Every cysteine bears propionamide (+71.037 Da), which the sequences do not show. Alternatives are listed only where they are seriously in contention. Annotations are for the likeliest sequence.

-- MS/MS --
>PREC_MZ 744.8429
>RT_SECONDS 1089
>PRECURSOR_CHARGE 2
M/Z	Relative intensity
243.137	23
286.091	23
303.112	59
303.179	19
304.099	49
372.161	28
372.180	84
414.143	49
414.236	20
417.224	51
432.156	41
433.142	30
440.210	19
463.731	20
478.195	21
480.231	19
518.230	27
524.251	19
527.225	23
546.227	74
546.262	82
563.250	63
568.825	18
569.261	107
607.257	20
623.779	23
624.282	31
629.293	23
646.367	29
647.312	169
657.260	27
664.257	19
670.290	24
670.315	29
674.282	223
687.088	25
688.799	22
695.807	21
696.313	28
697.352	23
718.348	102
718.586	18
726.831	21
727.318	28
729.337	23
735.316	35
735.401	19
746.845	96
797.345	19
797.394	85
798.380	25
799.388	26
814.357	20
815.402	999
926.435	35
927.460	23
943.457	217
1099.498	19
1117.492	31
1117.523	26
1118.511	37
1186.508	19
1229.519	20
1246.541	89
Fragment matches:
y2 +QR	303.179
y3 +N	417.224
y4 +E	546.262
y5 +T	647.312
y6 +A	718.348
y7 +P	815.402
y8 +Q	943.457
y9 +C	1117.492
y10 +E	1246.541
y10++	623.779
b2 +LE	243.137
b3 +E	372.180
b4 +C	546.227
b5 +Q	674.282
b10	1186.508
y5-H2O	629.293
y7-H2O	797.394
y7-NH3	798.380
y8-NH3	926.435
y9-H2O	1099.498
y10-NH3	1229.519
b5-NH3	657.260
a4	518.230
int CQ	303.112
int EC	304.099
int ECQ-H2O	414.143
int ECQ	432.156
int EEC	433.142
y10++ iso1	624.282
What it could be:
1. LEECQPATENQR, 99%
Modified residues: only the fixed ones | Elemental formula: C59H97N19O24S | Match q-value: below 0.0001 | Residues the ladder does not order: L1-E2, Q11-R12

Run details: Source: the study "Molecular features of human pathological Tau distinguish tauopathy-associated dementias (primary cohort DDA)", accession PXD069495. The sample was obtained from Homo sapiens. Peptides were produced with trypsin as the protease. Measurements were performed with timsTOF Pro as the instrument.